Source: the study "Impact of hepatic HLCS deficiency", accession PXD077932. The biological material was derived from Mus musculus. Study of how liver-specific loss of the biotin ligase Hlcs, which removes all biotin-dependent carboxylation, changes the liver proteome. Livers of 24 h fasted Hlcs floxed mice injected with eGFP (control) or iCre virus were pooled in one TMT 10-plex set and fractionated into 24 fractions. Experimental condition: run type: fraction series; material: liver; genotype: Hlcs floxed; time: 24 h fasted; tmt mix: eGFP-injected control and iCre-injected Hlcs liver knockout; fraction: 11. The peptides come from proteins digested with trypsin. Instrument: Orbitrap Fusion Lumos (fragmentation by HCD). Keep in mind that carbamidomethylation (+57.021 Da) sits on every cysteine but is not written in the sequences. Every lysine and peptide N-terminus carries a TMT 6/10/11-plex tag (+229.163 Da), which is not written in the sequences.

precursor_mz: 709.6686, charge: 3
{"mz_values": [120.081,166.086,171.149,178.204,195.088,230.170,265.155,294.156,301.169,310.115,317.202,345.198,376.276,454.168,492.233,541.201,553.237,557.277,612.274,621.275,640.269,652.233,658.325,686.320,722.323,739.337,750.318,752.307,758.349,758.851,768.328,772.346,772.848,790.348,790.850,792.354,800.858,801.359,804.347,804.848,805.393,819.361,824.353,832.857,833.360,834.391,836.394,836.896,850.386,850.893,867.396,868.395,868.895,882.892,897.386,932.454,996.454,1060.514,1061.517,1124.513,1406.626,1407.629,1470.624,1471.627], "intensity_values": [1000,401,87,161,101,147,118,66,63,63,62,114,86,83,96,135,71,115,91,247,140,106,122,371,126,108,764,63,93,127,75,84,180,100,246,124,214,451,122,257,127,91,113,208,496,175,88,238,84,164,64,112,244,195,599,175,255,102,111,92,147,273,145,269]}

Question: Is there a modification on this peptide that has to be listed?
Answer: Yes, list oxidation on M2.

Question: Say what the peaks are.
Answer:
ion	m/z
y1	166.09
y2	265.16
b1	345.20
b2	492.23
b3	621.28
b4	750.32
b5	897.39
b6	996.45
b7	1124.51
b11	1470.62
b12++	804.35
b13++	832.86
y16-H2O++	882.89
b3-CH4SO	557.28
b4-CH4SO	686.32
b6-CH4SO	932.45
b7-CH4SO	1060.51
b11-CH4SO	1406.63
a1	317.20
a4	722.32
int HGV	294.16
int GDH	310.12
imm F	120.08
tag ion	230.17
b7-CH4SO isotope	1061.52

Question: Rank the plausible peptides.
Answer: DM[+15.9949]EEFVQSSGDHGVVVF 0.99

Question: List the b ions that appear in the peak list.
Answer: b1, b2, b3, b4, b5, b6, b7, b11, b12 and b13.

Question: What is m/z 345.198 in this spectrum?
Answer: The ion at m/z 345.198 is b1, corresponding to the first residue (D), charge 1+.